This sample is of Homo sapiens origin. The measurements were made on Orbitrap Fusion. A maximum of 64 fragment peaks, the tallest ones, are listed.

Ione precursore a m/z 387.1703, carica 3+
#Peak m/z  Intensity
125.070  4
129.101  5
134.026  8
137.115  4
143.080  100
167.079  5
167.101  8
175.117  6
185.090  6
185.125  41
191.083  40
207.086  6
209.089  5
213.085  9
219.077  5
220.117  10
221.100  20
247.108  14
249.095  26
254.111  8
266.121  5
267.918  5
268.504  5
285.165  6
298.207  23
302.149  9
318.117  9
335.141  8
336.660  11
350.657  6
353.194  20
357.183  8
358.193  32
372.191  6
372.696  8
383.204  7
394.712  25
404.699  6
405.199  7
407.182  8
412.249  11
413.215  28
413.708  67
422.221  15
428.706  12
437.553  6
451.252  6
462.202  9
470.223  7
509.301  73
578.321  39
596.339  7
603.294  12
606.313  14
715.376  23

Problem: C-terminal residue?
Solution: R, that is, arginine.

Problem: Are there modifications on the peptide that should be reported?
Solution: Yes. To be listed: phosphorylation on S5 and a heavy SILAC label on R9.

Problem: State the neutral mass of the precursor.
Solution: First m/z − 1.00728, then × 3: 1158.489 Da.

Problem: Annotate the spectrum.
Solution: 185.125 (y1), 298.207 (y2), 412.249 (y3), 509.301 (y4), 407.182 (y6(2+)), 219.077 (b2), 578.321 (y5-H3PO4), 715.376 (y6-H3PO4), 358.193 (y6-H3PO4(2+)), 422.221 (y7-H3PO4(2+)), 462.202 (y7-H2O(2+)), 191.083 (a2)

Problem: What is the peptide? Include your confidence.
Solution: SMQHS[Phospho]PNLR[Label:13C(6)15N(4)], 99%